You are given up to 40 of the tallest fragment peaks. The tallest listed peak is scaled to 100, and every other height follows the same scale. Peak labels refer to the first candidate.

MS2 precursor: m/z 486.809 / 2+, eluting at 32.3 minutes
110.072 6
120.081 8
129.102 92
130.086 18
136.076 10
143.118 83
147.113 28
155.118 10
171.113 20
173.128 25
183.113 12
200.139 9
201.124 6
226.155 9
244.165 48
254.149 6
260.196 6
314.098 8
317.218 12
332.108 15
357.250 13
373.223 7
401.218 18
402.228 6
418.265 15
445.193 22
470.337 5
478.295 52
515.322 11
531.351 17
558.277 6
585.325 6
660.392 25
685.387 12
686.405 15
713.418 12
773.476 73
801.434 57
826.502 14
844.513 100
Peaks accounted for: 147.113 (y1 +K), 260.196 (y2 +L), 317.218 (y3 +G), 418.265 (y4 +T), 531.351 (y5 +L), 660.392 (y6 +E), 773.476 (y7 +L), 844.513 (y8 +A), 200.139 (b2 +KA), 713.418 (b7), 826.502 (b8 +L), 129.102 (y1-H2O), 130.086 (y1-NH3), 201.124 (y4-NH3^2+), 183.113 (b2-NH3), 478.295 (p-NH3^2+), 143.118 (internal-GL-CO), 171.113 (internal-GL)
Candidates, best first:
* KALELTGLK 99%
Modifications: none; Calculated monoisotopic mass: 971.6015 Da; Share of listed intensity explained: 65%; From protein: Nucleolin (NCL, P19338); Position in protein: 362-370; Measured neutral mass: 971.603 Da; Residues the ladder does not order: none

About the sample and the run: The sample derives from Homo sapiens. Method used for fragmentation: HCD.